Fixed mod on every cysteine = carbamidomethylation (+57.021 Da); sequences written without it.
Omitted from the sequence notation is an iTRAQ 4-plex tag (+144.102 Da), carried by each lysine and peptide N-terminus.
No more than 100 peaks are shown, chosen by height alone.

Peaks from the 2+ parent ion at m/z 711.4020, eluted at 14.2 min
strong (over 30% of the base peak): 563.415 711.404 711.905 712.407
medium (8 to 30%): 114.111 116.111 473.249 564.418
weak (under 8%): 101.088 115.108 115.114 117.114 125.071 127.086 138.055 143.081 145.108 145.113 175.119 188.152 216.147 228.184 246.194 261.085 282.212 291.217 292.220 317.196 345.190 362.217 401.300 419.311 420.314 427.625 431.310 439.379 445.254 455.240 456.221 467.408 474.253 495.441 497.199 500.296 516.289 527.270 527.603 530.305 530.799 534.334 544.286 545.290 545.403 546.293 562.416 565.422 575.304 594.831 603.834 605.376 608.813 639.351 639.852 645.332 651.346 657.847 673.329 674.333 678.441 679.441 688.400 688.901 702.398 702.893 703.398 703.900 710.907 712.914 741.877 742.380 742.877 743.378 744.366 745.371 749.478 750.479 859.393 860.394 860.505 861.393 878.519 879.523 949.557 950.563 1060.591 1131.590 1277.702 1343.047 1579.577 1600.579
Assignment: AEQAEADKK, 99%
PTMs: only the fixed ones; Calculated mass: 1420.7887 Da; Mass error: +0.5 ppm; Cleavages seen: 8 of 8
Matched peaks: 114.111 (reporter), 115.108 (reporter), 115.114 (reporter), 116.111 (reporter), 117.114 (reporter), 145.108 (whole tag), 188.152 (a1), 216.147 (b1), 291.217 (y1), 292.220 (y1 M+1), 317.196 (a2), 345.190 (b2), 445.254 (a3), 455.240 (b3-H2O), 456.221 (b3-NH3), 473.249 (b3), 474.253 (b3 M+1), 516.289 (a4), 530.305 (y7-H2O²⁺), 530.799 (y7-NH3²⁺), 544.286 (b4), 545.290 (b4 M+1), 545.403 (y2-H2O), 546.293 (b4 M+2), 563.415 (y2), 564.418 (y2 M+1), 565.422 (y2 M+2), 594.831 (y8-H2O²⁺), 603.834 (y8²⁺), 645.332 (a5), 673.329 (b5), 674.333 (b5 M+1), 678.441 (y3), 679.441 (y3 M+1), 702.398 (p-H2O²⁺), 702.893 (p-NH3²⁺), 703.398 (p-NH3²⁺ M+1), 703.900 (p-NH3²⁺ M+2), 711.404 (p²⁺), 711.905 (p²⁺ M+1), 712.407 (p²⁺ M+2), 712.914 (p²⁺ M+3), 744.366 (b6), 745.371 (b6 M+1), 749.478 (y4), 750.479 (y4 M+1), 859.393 (b7), 860.394 (b7 M+1), 860.505 (y5-H2O), 861.393 (b7 M+2), 878.519 (y5), 879.523 (y5 M+1), 949.557 (y6), 950.563 (y6 M+1), 1060.591 (y7-NH3), 1131.590 (b8)

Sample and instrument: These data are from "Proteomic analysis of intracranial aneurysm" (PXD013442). The analysed material came from Homo sapiens. The sample: material: brain vessel tissue; groups in itraq mix: control and three intracranial aneurysm subgroups (pooled). Peptides were produced with trypsin as the protease. The peptide ions were fragmented by HCD; the mass spectrometer was LTQ Orbitrap.